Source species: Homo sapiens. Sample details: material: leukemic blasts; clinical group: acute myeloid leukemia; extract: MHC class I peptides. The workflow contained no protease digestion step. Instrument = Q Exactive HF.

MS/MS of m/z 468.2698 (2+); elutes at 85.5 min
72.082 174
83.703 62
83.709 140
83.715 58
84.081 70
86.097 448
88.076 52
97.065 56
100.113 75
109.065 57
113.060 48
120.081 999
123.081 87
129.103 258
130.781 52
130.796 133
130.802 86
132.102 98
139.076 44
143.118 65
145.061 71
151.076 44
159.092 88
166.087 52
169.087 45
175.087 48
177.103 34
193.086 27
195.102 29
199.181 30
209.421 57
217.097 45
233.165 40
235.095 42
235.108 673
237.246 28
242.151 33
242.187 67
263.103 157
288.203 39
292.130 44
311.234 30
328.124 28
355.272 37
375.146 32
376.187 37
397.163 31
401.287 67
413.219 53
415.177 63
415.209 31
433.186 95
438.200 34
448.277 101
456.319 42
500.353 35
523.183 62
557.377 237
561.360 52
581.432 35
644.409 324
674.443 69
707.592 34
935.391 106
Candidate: SGFSGVIRL
Posterior probability: 0.99
Elemental formula: C42H70N12O12 | Intensity explained: 40% | Backbone bonds with an ion: 7 of 8 | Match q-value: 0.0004 | Neutral mass: 934.525 Da | Order taken from the database: S1-G2
Fragment matches:
132.10 → y1 +L
288.20 → y2 +R
401.29 → y3 +I
500.35 → y4 +V
557.38 → y5 +G
644.41 → y6 +S
145.06 → b2 +SG
292.13 → b3 +F
72.08 → imm(V)
86.10 → imm(L/I)
120.08 → imm(F)